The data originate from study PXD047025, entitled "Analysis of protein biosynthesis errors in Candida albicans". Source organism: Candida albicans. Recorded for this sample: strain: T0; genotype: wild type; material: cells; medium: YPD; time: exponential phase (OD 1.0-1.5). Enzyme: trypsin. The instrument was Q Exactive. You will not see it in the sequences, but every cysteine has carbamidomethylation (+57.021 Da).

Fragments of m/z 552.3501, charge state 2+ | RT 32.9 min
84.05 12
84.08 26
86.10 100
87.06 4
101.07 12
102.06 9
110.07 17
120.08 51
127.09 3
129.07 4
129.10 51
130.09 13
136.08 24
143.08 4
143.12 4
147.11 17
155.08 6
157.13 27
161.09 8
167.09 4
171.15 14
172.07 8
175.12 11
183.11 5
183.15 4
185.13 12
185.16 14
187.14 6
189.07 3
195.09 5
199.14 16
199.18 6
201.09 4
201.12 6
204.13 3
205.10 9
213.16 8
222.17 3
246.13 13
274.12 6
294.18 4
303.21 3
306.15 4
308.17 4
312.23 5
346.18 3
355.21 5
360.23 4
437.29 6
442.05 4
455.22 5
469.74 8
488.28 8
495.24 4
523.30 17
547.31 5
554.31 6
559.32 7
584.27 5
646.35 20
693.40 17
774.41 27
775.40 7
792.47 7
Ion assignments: Imm-K-NH3 = 84.08, Imm-L/I = 86.10, Imm-H = 110.07, y1-H2O+ = 129.10, y1-NH3+ = 130.09, y1+ = 147.11, a2+ = 171.15, b2+ = 199.14, y2-NH3+ = 201.12, PAH internal = 306.15, b3+ = 312.23, y3+ = 355.21, y5+ = 523.30, y7+ = 693.40, y8+ = 792.47
Putative IDs:
#1 VVLVGLPAHAK 99%
Formula: C52H90N14O12
Calculated monoisotopic mass: 1102.6863 Da
Precursor error: -0.6 ppm
Explained intensity: 43%
Backbone bonds with an ion: 6 of 10
Order not fixed by the main ion series: G5-L6, P7-A8, H9-A10